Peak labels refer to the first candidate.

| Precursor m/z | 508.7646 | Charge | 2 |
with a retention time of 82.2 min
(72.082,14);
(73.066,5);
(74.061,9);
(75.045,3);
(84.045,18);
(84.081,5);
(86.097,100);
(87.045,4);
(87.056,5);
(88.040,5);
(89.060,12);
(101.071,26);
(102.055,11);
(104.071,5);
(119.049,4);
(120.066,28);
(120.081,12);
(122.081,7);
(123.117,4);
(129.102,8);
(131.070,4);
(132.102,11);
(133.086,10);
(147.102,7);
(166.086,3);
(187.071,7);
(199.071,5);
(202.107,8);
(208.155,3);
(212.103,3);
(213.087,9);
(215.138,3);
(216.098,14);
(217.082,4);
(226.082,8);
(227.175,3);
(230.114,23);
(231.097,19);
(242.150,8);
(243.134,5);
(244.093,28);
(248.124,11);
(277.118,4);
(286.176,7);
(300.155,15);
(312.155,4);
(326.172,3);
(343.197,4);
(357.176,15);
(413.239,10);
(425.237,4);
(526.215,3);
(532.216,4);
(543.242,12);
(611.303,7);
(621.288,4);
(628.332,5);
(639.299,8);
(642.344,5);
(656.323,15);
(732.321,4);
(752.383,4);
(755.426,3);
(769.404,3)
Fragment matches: y1 +T at 120.07 | y2 +Q at 248.12 | b2 +NE at 244.09 | b3 +I at 357.18 | b5 +GE at 543.24 | b6 +L at 656.32 | b7 +L at 769.40 | y1-H2O at 102.06 | y2-H2O at 230.11 | y2-NH3 at 231.10 | y3-H2O at 343.20 | y6-H2O at 642.34 | y7-H2O at 755.43 | b2-H2O at 226.08 | b5-NH3 at 526.22 | b6-NH3 at 639.30 | b7-NH3 at 752.38 | a1 at 87.06 | a2 at 216.10 | a6 at 628.33 | int GE at 187.07 | int EI-CO at 215.14 | int LL at 227.18 | int LQ at 242.15 | int EI at 243.13 | int EIG at 300.16 | int IGEL at 413.24 | T immonium at 74.06 | E-H2O immonium at 84.05 | L/I immonium at 86.10 | Q immonium at 101.07
Interpretation: NEIGELLQT - 99%
Theoretical neutral mass: 1015.5186 Da | Precursor error: -3.9 ppm | Matched intensity: 69% | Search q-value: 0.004 | Precursor neutral mass: 1015.515 Da

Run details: The biological source of the sample is Homo sapiens. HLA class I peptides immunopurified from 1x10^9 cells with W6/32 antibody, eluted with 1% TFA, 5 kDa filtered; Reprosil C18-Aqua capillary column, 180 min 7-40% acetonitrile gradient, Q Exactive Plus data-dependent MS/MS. Experimental condition: strain: HMy2.C1R transfected with HLA-B*40:02; material: B lymphoblastoid cells; extract: HLA class I-bound peptides (W6/32 immunoaffinity, acid elution). The peptides went into the measurement without being digested by a protease. Ions fragmented via HCD.